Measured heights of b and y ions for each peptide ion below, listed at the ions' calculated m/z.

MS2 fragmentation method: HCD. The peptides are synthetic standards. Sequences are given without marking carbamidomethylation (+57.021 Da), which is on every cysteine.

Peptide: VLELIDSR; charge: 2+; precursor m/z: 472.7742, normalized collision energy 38
213.1598 30 b2
262.1510 100 y2
342.2024 7 b3
377.1779 13 y3
455.2864 1 b4
490.2620 15 y4
603.3461 29 y5
732.3887 53 y6
845.4727 16 y7

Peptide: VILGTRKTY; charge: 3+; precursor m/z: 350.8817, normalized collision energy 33
182.0812 15 y1
213.1598 5 b2
283.1288 4 y2
334.6899 2 y5 2+
363.2007 13 y6 2+
411.2238 7 y3
419.7427 20 y7 2+
476.2847 1 y8 2+
567.3250 3 y4
668.3726 11 y5
725.3940 100 y6
838.4781 31 y7

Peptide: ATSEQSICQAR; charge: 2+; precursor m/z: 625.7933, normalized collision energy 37
173.0921 19 b2
175.1190 20 y1
246.1561 14 y2
260.1241 2 b3
324.1683 1 y5 2+
374.2146 16 y3
389.1667 2 b4
517.2253 11 b5
534.2453 65 y4
647.3293 34 y5
717.3414 4 b7
734.3614 100 y6
862.4200 63 y7
991.4626 22 y8
1078.4946 38 y9

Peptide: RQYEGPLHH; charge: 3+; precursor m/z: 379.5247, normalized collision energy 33
136.0781 100 imm. Y
156.0768 50 y1
252.1399 9 y4 2+
285.1670 59 b2
293.1357 15 y2
406.2197 10 y3
448.2303 53 b3
503.2725 9 y4
560.2939 9 y5
577.2729 11 b4
634.2944 18 b5

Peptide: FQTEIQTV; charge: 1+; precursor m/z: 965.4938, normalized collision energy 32
118.0863 7 y1
219.1339 4 y2
276.1343 100 b2
347.1925 7 y3
377.1819 34 b3
506.2245 35 b4
619.3086 8 b5
747.3672 1 b6

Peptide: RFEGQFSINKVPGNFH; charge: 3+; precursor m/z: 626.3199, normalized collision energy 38
156.0768 100 y1
286.1348 6 y5 2+
303.1452 23 y2
304.1768 4 b2
309.6534 3 b5 2+
383.1876 2 b6 2+
417.1881 13 y3
426.7036 5 b7 2+
433.2194 18 b3
474.2096 13 y4
490.2408 11 b4
571.2623 71 y5
604.3146 1 b10 2+
618.2994 42 b5
653.8488 9 b11 2+
670.3307 7 y6
765.3679 15 b6
798.4257 1 y7
852.3999 26 b7
965.4839 9 b8
1079.5269 14 b9
1207.6218 5 b10

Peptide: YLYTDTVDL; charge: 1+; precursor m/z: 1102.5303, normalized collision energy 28
247.1288 6 y2
277.1547 100 b2
440.2180 48 b3
447.2449 4 y4
541.2657 29 b4
656.2926 37 b5
663.3196 13 y6
757.3403 41 b6
826.3829 8 y7
856.4087 16 b7
971.4357 20 b8

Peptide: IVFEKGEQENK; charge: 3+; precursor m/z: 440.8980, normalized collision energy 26
147.1128 3 y1
213.1598 12 b2
261.1557 8 y2
390.1983 1 y3
416.7116 17 y7 2+
481.2329 8 y8 2+
518.2569 3 y4
554.7671 100 y9 2+
604.3013 38 y10 2+
647.2995 1 y5
704.3210 19 y6
832.4159 14 y7
961.4585 5 y8

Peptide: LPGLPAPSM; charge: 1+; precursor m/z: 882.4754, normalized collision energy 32
211.1441 5 b2
237.0903 6 y2
268.1656 38 b3
334.1431 100 y3
381.2496 14 b4
405.1802 9 y4
478.3024 3 b5
502.2330 38 y5
549.3395 15 b6
615.3171 3 y6
769.3913 9 y8

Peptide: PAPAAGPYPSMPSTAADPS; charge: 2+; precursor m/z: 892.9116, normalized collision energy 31
169.0972 5 b2
203.1026 100 y2
266.1499 2 b3
318.1296 11 y3
337.1870 8 b4
408.2242 7 b5
460.2038 1 y5
465.2456 7 b6
562.2984 2 b7
725.3617 23 b8
745.3363 9 y8
822.4145 2 b9
909.4465 6 b10
1040.4869 20 b11
1060.4615 3 y11
1224.5718 1 b13
1396.6566 2 b15
1467.6937 3 b16
1582.7206 8 b17

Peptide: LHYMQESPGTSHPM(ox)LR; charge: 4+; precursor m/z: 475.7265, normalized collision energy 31
175.1190 7 y1
251.1503 34 b2
266.6492 10 y4 2+
288.2030 1 y2
335.1787 7 y5 2+
337.1600 6 b5 2+
337.8395 33 y9 3+
366.8502 1 y10 3+
378.6947 4 y6 2+
401.6812 3 b6 2+
414.2136 47 b3
429.2185 9 y7 2+
435.2384 1 y3
457.7293 28 y8 2+
506.2556 100 y9 2+
532.2912 50 y4
545.2541 20 b4
549.7717 12 y10 2+
596.2715 4 y15 3+
614.2930 2 y11 2+
669.3501 11 y5
673.3126 23 b5
756.3821 9 y6
802.3552 20 b6
857.4298 4 y7
889.3873 4 b7
914.4512 7 y8

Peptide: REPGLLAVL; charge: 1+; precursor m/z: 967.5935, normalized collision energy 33
286.1510 100 b2
440.2252 13 b4
553.3093 14 b5
666.3933 26 b6
682.4498 44 y7
737.4304 21 b7
836.4988 48 b8

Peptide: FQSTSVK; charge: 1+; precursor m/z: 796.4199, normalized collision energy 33
147.1128 28 y1
246.1812 24 y2
276.1343 100 b2
333.2133 53 y3
363.1663 26 b3
434.2609 39 y4
521.2930 85 y5
551.2460 8 b5
649.3515 10 y6
650.3144 6 b6

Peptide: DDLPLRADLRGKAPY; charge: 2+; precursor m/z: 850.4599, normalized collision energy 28
279.1339 7 y2
350.1711 1 y3
675.8781 4 b12 2+
678.8909 4 y12 2+
711.3966 5 b13 2+
735.4330 100 y13 2+
792.9465 23 y14 2+
804.4727 19 y7
896.4472 16 b8
990.5367 2 y9